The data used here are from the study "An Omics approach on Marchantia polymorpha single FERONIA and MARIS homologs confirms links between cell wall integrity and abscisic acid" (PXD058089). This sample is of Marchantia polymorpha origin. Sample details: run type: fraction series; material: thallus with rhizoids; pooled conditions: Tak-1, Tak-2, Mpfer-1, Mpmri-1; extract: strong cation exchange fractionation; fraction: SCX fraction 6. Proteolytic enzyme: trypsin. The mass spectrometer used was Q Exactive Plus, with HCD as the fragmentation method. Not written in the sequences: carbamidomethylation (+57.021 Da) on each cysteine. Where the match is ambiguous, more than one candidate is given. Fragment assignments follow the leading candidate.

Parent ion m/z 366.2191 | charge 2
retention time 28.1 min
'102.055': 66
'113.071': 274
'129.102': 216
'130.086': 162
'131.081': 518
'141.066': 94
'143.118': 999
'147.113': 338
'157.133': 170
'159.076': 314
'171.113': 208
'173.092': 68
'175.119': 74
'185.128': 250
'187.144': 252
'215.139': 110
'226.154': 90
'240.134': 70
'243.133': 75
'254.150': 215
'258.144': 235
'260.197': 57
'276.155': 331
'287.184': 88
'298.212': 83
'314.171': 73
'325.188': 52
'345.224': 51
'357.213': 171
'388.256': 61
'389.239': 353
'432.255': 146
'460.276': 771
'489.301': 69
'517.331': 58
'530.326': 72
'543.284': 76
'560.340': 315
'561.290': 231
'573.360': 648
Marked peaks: 460.276 = y4, 573.360 = y5, 131.081 = a2, 389.239 = y3, 147.113 = y1, 276.155 = y2, 159.076 = b2, 187.144 = internal TL-CO, 185.128 = internal LA, 258.144 = y2-H2O, 129.102 = y1-H2O, 254.150 = b3-H2O, 357.213 = p-H2O^2, 157.133 = internal LA-CO, 130.086 = y1-NH3, 215.139 = internal TL, 141.066 = b2-H2O, 287.184 = y5^2, 298.212 = internal LAL, 243.133 = internal LE, 314.171 = internal ALE, 102.055 = E immonium, 325.188 = b4-H2O
Possible identities:
* GTLALEK, probability 0.98
Monoisotopic mass: 730.4225 Da; Precursor mass error: +1.6 ppm; Explained intensity: 66%; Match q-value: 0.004; Neutral mass: 730.424 Da; Stretches of unproven order: G1-T2